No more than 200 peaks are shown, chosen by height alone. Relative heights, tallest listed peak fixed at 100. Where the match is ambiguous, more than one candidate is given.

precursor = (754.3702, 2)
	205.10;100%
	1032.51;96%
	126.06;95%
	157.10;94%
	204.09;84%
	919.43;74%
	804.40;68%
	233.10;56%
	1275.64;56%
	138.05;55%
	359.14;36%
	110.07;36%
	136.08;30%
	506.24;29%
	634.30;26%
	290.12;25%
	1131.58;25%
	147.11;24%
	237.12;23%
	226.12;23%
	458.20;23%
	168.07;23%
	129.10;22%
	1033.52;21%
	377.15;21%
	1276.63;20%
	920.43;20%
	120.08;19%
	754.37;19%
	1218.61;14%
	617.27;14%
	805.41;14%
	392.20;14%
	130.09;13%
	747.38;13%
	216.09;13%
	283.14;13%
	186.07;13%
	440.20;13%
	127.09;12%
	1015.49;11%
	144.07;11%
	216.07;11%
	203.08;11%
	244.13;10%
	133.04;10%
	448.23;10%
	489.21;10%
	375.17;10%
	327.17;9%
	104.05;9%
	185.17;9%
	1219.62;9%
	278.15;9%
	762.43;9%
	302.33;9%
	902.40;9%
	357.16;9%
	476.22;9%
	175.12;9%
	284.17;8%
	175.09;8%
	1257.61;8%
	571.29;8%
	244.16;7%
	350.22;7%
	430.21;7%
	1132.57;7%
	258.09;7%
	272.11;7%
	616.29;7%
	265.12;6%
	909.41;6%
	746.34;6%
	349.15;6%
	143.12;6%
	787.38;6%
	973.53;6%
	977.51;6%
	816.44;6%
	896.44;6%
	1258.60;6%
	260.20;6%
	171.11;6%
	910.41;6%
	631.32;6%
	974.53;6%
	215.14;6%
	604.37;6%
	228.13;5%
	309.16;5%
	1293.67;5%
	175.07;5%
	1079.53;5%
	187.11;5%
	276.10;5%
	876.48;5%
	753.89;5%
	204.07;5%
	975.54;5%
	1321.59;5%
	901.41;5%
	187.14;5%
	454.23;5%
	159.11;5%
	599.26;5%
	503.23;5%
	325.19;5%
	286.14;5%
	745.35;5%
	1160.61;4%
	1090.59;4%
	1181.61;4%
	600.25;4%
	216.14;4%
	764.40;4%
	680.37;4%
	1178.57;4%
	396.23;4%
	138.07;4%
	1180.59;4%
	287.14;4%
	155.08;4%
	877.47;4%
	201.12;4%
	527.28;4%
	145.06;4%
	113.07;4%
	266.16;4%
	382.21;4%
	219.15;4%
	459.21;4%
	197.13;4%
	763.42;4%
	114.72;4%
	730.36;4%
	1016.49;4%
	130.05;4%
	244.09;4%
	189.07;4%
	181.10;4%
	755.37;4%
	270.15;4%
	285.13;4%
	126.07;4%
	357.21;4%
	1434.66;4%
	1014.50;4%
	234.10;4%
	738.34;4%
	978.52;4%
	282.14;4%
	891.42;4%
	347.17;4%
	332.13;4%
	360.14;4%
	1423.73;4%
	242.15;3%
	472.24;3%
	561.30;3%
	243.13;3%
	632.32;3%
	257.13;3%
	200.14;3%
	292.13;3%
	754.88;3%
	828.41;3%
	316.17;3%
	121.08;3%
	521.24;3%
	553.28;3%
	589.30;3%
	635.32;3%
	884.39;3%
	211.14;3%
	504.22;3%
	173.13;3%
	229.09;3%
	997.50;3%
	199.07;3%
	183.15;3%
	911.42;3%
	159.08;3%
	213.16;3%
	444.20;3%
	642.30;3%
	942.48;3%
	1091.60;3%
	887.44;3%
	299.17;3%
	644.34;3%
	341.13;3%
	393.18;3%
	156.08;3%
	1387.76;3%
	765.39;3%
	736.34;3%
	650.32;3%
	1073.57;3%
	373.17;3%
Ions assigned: immonium M at 104.05, y1-H2O+ at 129.10, y1-NH3+ at 130.09, int GL-CO at 143.12, int GS at 145.06, y1+ at 147.11, int SV-CO at 159.11, int GL at 171.11, int VL-CO at 185.17, int SV at 187.11, int MG at 189.07, a2+ at 205.10, int VL at 213.16, int GSV-H2O at 226.12, int NN at 229.09, b2+ at 233.10, b2+ 13C at 234.10, int LQ at 242.15, int GSV at 244.13, int MGS-H2O at 258.09, b3-H2O+ at 272.11, int MGS at 276.10, y2+ at 278.15, int LDG at 286.14, b3+ at 290.12, int GLQ at 299.17, a4+ at 349.15, int GSVL at 357.21, b4-H2O+ at 359.14, b4-H2O+ 13C at 360.14, y3-NH3+ at 375.17, b4+ at 377.15, y3+ at 392.20, a5+ at 448.23, b5-H2O+ at 458.20, b5-H2O+ 13C at 459.21, b5+ at 476.22, y4-NH3+ at 489.21, y4+ at 506.24, a6+ at 561.30, b6-H2O+ at 571.29, b6+ at 589.30, y5-NH3+ at 617.27, y5+ at 634.30, y6-NH3+ at 730.36, y6+ at 747.38, p++ at 754.37, y7-NH3+ at 787.38, y7+ at 804.40, y7+ 13C at 805.41, y8-H2O+ at 901.41, y8-NH3+ at 902.40, y8+ at 919.43, y8+ 13C at 920.43, y9-H2O+ at 1014.50, y9-NH3+ at 1015.49, y9-NH3+ 13C at 1016.49, y9+ at 1032.51, y9+ 13C at 1033.52, y10+ at 1131.58, y11+ at 1218.61, y12+ at 1275.64, y12+ 13C at 1276.63
Interpretation: TMGSVLDGLQNNMK
Estimated confidence: good, 90%
Lower-ranked matches: none
PTMs: none
Monoisotopic mass: 1506.7170 Da
Precursor error: +5.8 ppm
Matched intensity: 49%
Bonds covered: 12 of 13
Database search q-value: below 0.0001
Observed mass: 1506.726 Da
Residues the ladder does not order: T1-M2

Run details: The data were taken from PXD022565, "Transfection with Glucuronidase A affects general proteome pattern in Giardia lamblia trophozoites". The sample under study is from Giardia duodenalis assemblage B. The sample: strain: WBC6; material: trophozoites; genotype: wild type (untransfected); medium: modified TYI-S-33. Cleaved with trypsin. How were the spectra acquired? On Q Exactive HF, using HCD.